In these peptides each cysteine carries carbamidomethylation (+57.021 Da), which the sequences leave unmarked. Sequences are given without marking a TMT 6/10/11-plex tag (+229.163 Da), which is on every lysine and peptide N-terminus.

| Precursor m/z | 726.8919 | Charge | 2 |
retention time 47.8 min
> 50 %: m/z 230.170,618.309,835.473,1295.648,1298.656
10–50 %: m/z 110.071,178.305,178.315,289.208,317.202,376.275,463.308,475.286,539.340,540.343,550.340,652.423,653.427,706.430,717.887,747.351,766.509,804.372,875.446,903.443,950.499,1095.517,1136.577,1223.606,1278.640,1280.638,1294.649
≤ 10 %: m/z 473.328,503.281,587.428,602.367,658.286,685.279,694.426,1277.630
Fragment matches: 376.275 y1+; 463.308 y2+; 550.340 y3+; 706.430 y5+; 835.473 y6+; 950.499 y7+; 1136.577 y8+; 317.202 b1+; 503.281 b2+; 618.309 b3+; 747.351 b4+; 804.372 b5+; 903.443 b6+; 289.208 a1+; 475.286 a2+; 875.446 a6+; 717.887 parent-H2O++; 230.170 tag ion
Proposed peptide: SWDEGVSSK, probability 0.99
Modifications: only the fixed ones; Chemical formula: C58[13C]8H103N13[15N]2O21; Error: +2.1 ppm; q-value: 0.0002; Order not shown by the fragments: none

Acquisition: The specimen is from Arabidopsis thaliana. The study asks how the phytochromobilin synthase gene HY2 takes part in the salt stress response of Arabidopsis. Seedlings of wild type (Col-4) and the hy2 mutant were treated with 200 mM NaCl or water (mock) for 5 h. Proteins were compared by TMT6-labelled quantitative proteomics with peptide pre-fractionation. Conditions of this sample: strain: Col-4; material: seedlings; genotype: wild type; medium: half-strength Murashige and Skoog, 1% sucrose, agar; fraction: 5. The digest was prepared with trypsin. Fragmentation by HCD; spectra measured on Orbitrap Fusion Lumos.